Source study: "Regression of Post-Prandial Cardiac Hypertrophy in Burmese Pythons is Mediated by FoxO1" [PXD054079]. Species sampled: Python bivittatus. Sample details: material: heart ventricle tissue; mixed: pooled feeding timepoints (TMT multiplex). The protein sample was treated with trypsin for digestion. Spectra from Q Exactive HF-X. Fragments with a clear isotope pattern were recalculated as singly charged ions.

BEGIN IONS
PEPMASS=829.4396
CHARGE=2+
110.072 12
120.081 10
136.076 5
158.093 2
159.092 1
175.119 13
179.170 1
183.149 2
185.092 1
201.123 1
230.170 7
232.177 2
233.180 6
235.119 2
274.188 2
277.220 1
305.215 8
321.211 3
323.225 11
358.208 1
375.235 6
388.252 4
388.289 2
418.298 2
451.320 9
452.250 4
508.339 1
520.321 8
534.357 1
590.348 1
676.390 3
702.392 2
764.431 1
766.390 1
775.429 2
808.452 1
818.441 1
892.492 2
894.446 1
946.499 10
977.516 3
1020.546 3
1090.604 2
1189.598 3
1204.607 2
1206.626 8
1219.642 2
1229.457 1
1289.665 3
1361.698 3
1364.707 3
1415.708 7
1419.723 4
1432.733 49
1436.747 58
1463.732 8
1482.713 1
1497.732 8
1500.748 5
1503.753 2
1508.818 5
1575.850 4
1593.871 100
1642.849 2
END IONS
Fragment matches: y1 (175.119) | y2 (274.188) | y3 (375.235) | y6 (764.431) | y7 (892.492) | y8 (1020.546) | y9 (1206.626) | b1 (452.250) | b3 (766.390) | b4 (894.446) | y1-NH3 (158.093) | y3-NH3 (358.208) | y9-NH3 (1189.598) | b3-CH4SO (702.392) | b5-CH4SO (977.516) | b6-CH4SO (1090.604) | b7-CH4SO (1219.642) | imm. F (120.081) | imm. W (159.092) | tag ion (305.215)
Candidates:
#1 (+304.21)-M(+15.99)WQQFLETVR (prob. 0.90)
Calculated monoisotopic mass: 1656.8619 Da; Precursor error: +1.7 ppm; Bond coverage: 7 of 9; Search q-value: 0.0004; Measured neutral mass: 1656.865 Da; Order taken from the database: F5-E7